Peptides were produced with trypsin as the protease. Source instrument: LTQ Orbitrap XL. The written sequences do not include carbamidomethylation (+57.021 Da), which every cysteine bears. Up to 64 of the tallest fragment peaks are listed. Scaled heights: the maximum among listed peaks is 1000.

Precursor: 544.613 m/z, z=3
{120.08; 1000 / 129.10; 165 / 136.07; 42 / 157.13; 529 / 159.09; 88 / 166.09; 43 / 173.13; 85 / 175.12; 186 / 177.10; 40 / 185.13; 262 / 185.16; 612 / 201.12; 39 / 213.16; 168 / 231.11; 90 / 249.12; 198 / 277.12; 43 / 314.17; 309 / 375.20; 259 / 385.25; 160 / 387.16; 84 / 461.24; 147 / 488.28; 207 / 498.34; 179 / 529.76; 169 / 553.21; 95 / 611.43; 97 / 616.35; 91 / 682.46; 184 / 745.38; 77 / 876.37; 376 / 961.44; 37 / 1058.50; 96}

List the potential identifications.
AIEFLPSEEQLAER
Confidence in the match: near certain, 99%

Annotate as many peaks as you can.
[(120.08, "Imm-F"), (157.13, "a2"), (175.12, "y1"), (185.13, "b2"), (249.12, "internal EF-CO"), (277.12, "internal EF"), (314.17, "b3"), (375.20, "y3"), (461.24, "b4"), (488.28, "y4"), (529.76, "y9++"), (616.35, "y5"), (745.38, "y6"), (961.44, "y8"), (1058.50, "y9")]

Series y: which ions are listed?
y1, y3, y4, y5, y6, y8 and y9.